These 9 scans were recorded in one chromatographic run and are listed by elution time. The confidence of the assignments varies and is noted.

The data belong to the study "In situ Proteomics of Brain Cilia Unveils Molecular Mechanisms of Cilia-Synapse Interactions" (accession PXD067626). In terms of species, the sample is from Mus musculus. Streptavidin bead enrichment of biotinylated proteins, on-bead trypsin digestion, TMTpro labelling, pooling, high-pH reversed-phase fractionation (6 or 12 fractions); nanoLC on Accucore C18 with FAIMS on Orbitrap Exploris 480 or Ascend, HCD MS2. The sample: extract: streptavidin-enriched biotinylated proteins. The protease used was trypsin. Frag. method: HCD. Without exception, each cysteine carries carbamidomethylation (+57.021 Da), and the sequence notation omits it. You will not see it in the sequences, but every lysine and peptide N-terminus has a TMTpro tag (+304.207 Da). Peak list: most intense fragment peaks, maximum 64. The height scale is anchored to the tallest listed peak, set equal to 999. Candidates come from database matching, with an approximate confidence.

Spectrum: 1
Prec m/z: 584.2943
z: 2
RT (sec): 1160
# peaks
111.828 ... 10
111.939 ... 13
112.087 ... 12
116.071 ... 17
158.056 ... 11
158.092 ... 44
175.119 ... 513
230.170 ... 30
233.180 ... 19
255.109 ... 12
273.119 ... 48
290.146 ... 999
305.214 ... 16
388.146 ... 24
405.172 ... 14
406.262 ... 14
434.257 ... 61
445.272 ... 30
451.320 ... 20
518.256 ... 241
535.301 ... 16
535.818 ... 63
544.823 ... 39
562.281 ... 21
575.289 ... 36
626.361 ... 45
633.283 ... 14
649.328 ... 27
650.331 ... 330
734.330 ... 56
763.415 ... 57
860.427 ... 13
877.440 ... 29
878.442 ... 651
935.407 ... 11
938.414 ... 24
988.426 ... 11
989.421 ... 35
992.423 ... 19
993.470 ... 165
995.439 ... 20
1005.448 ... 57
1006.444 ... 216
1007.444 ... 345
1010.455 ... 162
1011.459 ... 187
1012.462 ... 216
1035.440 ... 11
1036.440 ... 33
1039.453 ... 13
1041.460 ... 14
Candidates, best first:
* ETDIDDR - very strong
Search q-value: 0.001
Explained peaks: {"175.12": "y_1", "290.15": "y_2", "405.17": "y_3", "518.26": "y_4", "633.28": "y_5", "734.33": "y_6", "434.26": "b_1", "535.30": "b_2", "650.33": "b_3", "763.42": "b_4", "878.44": "b_5", "993.47": "b_6", "158.09": "y_1-NH3", "273.12": "y_2-NH3", "388.15": "y_3-NH3", "860.43": "b_5-H2O", "406.26": "a_1", "575.29": "precursor-H2O(2+)", "112.09": "immonium R-NH3", "305.21": "whole tag"}

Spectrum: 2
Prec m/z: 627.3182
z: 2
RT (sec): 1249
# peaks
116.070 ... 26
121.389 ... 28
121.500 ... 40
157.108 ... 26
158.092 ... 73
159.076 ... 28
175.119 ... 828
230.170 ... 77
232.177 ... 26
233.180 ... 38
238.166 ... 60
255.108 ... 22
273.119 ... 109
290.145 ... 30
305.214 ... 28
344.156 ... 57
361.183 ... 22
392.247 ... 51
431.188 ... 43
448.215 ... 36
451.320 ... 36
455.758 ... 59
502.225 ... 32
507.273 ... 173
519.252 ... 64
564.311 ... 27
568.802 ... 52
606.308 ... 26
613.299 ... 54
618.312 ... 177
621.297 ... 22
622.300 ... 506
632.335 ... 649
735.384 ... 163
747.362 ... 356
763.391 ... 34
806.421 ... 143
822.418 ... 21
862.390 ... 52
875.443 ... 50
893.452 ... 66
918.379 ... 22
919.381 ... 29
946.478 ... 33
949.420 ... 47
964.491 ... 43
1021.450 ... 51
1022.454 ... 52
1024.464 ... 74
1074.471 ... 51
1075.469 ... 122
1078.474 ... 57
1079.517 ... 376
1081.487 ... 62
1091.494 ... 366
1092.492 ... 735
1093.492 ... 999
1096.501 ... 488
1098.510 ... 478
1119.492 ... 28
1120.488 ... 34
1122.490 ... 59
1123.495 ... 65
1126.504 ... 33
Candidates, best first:
* SDDIASADR - very strong
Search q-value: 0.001
Explained peaks: {"175.12": "y_1", "290.15": "y_2", "361.18": "y_3", "448.22": "y_4", "519.25": "y_5", "632.34": "y_6", "747.36": "y_7", "862.39": "y_8", "392.25": "b_1", "507.27": "b_2", "622.30": "b_3", "735.38": "b_4", "806.42": "b_5", "893.45": "b_6", "964.49": "b_7", "1079.52": "b_8", "157.11": "y_1-H2O", "158.09": "y_1-NH3", "273.12": "y_2-NH3", "344.16": "y_3-NH3", "431.19": "y_4-NH3", "502.23": "y_5-NH3", "875.44": "b_6-H2O", "946.48": "b_7-H2O", "618.31": "precursor-H2O(2+)", "159.08": "internal AS", "305.21": "whole tag"}

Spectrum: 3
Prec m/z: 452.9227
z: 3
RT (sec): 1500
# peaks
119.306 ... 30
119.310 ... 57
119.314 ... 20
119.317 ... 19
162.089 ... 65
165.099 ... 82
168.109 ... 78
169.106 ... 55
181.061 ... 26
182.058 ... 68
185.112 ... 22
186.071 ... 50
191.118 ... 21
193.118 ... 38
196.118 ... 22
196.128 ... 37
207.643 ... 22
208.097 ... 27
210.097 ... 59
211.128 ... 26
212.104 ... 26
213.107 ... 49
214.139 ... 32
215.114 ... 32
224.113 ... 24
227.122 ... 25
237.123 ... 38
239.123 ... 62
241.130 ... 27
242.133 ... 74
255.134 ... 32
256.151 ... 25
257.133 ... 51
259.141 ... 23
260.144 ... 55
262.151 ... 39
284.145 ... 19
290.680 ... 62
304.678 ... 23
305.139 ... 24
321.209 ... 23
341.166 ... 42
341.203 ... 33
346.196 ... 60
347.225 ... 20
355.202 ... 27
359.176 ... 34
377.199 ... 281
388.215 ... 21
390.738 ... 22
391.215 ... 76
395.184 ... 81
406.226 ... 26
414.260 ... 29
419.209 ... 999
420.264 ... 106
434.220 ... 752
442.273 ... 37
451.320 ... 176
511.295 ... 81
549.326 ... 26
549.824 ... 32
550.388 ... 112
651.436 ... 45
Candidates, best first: not identified

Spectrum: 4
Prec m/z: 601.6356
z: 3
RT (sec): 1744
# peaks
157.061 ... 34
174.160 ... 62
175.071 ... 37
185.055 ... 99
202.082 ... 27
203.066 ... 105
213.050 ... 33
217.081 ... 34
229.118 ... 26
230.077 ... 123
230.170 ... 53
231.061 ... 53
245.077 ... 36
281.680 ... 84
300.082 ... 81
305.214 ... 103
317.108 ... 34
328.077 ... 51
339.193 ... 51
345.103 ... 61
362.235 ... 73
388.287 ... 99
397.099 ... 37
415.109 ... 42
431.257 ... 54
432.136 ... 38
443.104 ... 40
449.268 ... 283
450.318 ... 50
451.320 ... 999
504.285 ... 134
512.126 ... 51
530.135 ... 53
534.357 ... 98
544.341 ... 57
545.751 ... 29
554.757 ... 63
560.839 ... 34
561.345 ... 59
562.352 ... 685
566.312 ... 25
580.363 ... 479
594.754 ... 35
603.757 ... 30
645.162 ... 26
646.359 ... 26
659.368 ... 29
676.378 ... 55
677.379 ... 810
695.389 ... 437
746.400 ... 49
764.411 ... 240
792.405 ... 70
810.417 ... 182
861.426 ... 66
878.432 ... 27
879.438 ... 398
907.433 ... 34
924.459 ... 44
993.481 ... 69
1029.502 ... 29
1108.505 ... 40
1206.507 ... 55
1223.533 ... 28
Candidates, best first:
* GSLDSDNDDEK - very strong
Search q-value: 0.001
Explained peaks: {"451.32": "y_1", "580.36": "y_2", "695.39": "y_3", "810.42": "y_4", "924.46": "y_5", "362.24": "b_1", "449.27": "b_2", "562.35": "b_3", "677.38": "b_4", "764.41": "b_5", "879.44": "b_6", "993.48": "b_7", "1108.51": "b_8", "1223.53": "b_9", "281.68": "y_2-H2O(2+)", "339.19": "y_3-H2O(2+)", "792.41": "y_4-H2O", "907.43": "y_5-NH3", "554.76": "y_7-H2O(2+)", "431.26": "b_2-H2O", "544.34": "b_3-H2O", "659.37": "b_4-H2O", "746.40": "b_5-H2O", "861.43": "b_6-H2O", "1206.51": "b_9-NH3", "534.36": "a_3", "175.07": "internal DS-CO", "185.06": "internal DS-H2O", "202.08": "internal DN-CO", "203.07": "internal DS", "217.08": "internal DE-CO", "229.12": "internal LD", "230.08": "internal DN", "231.06": "internal DD", "245.08": "internal DE", "317.11": "internal SDN", "345.10": "internal DND", "432.14": "internal DSDN", "305.21": "whole tag"}

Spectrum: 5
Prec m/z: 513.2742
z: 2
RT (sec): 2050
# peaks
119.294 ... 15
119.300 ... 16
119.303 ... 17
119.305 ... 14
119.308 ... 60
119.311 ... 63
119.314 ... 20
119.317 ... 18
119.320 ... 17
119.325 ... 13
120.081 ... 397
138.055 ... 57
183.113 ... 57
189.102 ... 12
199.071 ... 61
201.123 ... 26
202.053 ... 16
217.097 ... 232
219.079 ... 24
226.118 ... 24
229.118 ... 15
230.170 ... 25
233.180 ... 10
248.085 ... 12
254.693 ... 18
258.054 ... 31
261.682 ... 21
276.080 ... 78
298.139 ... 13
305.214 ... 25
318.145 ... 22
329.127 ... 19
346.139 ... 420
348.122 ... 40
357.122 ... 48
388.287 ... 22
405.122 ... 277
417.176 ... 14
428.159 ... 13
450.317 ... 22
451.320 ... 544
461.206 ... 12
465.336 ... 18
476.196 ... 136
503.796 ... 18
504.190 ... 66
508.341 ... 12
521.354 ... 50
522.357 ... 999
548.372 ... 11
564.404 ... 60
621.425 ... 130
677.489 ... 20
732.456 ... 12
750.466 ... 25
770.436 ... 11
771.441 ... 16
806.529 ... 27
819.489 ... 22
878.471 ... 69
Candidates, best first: not identified

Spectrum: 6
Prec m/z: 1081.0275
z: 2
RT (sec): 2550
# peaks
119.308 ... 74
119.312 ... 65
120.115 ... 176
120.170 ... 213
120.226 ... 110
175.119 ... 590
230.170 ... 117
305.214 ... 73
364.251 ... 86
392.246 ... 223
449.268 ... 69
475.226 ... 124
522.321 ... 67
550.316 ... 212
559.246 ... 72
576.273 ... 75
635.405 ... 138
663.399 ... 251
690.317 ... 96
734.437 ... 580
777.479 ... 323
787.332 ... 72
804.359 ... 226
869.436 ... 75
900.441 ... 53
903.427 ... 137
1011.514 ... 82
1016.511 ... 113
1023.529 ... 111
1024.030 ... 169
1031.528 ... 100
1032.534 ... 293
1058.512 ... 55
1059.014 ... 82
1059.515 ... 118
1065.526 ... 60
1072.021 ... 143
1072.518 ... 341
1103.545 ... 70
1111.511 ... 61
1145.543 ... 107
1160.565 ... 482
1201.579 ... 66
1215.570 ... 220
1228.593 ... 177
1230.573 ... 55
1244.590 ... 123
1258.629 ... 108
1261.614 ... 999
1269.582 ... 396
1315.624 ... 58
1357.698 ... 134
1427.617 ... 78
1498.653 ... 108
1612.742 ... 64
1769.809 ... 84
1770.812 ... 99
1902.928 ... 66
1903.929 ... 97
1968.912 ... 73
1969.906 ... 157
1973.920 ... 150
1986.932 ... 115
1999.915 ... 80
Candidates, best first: none found

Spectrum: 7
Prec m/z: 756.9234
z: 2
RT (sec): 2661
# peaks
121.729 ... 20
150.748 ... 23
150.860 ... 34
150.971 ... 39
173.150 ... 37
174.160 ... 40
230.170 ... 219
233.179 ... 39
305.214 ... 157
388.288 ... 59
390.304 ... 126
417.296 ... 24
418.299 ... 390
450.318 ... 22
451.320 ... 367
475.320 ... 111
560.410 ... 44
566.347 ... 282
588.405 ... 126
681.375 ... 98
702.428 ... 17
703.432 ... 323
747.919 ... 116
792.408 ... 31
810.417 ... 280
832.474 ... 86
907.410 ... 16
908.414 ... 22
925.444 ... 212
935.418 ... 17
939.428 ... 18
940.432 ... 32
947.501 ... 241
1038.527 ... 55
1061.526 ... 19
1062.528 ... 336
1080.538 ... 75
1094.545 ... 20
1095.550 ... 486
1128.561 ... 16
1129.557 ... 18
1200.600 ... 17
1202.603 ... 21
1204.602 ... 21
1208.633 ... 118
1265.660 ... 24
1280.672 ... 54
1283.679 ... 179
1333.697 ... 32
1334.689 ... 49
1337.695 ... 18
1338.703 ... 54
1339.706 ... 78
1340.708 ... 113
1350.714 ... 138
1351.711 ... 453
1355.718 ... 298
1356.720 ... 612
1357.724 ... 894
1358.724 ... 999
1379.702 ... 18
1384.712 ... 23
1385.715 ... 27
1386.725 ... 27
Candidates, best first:
* IGIDEDDK - very strong
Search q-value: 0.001
Explained peaks: {"451.32": "y_1", "566.35": "y_2", "681.38": "y_3", "810.42": "y_4", "925.44": "y_5", "1038.53": "y_6", "1095.55": "y_7", "418.30": "b_1", "475.32": "b_2", "588.41": "b_3", "703.43": "b_4", "832.47": "b_5", "947.50": "b_6", "1062.53": "b_7", "792.41": "y_4-H2O", "908.41": "y_5-NH3", "390.30": "a_1", "560.41": "a_3", "747.92": "precursor-H2O(2+)", "305.21": "whole tag"}

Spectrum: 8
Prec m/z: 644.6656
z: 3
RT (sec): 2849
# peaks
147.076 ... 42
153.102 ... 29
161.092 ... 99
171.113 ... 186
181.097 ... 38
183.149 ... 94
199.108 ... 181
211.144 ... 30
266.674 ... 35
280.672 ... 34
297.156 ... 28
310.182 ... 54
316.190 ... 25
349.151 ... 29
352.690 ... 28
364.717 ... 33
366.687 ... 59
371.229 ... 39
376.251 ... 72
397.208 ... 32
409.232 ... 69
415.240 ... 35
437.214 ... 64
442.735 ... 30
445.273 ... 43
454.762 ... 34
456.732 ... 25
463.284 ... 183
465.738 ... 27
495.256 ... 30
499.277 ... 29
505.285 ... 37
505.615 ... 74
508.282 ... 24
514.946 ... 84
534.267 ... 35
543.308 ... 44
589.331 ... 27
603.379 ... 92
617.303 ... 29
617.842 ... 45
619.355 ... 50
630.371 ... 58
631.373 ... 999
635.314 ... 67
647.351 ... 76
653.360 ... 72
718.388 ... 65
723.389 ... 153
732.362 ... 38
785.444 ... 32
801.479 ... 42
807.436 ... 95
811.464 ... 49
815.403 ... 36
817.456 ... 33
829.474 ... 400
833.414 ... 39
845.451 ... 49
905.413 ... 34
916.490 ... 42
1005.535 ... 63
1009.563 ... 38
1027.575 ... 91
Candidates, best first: none found

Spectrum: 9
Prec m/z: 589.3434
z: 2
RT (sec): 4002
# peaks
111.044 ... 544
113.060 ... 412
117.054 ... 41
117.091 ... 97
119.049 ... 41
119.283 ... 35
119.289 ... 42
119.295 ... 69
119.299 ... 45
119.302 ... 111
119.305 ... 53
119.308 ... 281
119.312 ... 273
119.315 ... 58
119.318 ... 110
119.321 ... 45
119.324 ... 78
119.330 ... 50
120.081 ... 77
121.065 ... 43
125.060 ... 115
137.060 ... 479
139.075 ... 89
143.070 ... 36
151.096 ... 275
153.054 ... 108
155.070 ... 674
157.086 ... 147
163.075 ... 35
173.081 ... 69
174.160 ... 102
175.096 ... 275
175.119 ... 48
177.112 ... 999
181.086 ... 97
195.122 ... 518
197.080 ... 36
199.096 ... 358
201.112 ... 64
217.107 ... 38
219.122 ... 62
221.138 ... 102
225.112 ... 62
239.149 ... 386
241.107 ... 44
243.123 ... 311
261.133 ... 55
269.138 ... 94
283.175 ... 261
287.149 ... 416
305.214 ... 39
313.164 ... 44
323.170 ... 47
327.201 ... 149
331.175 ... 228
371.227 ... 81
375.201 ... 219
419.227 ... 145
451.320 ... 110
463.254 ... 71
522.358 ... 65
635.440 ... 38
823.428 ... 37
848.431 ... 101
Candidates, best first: no confident match